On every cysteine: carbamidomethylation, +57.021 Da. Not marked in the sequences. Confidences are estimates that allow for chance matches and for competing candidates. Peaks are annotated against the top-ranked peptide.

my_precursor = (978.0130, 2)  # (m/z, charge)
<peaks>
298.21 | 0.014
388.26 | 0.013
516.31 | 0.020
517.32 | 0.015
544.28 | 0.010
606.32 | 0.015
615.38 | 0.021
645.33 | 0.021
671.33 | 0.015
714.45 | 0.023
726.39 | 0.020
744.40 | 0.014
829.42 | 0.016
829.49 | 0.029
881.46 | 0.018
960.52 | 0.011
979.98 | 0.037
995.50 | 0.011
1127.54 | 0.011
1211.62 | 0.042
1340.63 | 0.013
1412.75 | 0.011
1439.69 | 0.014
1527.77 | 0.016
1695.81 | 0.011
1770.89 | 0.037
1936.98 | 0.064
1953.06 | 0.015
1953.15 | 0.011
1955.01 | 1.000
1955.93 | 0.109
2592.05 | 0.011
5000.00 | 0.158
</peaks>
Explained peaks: 388.26 [y3 +QLK]; 516.31 [y4 +Q]; 615.38 [y5 +V]; 714.45 [y6 +V]; 829.49 [y7 +D]; 960.52 [y8 +M]; 1211.62 [y10 +HN]; 606.32 [y10^2]; 829.42 [y14^2]; 1770.89 [y15 +I]; 298.21 [b3 +ALI]; 544.28 [b5 +MD]; 645.33 [b6 +T]; 744.40 [b7 +V]; 881.46 [b8 +H]; 995.50 [b9 +N]; 1340.63 [b12 +MDV]; 1439.69 [b13 +V]; 1695.81 [b15 +QQ]; 726.39 [b7-H2O]; 1955.01 [prec]
Match: ALIMDTVHNMDVVQQLK
Posterior probability: 0.99
Share of listed intensity explained: 74%
Cleavages seen: 13 of 16
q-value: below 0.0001
Measured neutral mass: 1954.011 Da
Stretches of unproven order: A1-L2, M4-D5, L16-K17

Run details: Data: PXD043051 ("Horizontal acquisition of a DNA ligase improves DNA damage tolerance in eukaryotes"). Organism of origin: Adineta vaga. Recorded for this sample: material: whole animal soluble protein extract. Proteins were subjected to digestion with trypsin. Mass spectrometer used: timsTOF Pro.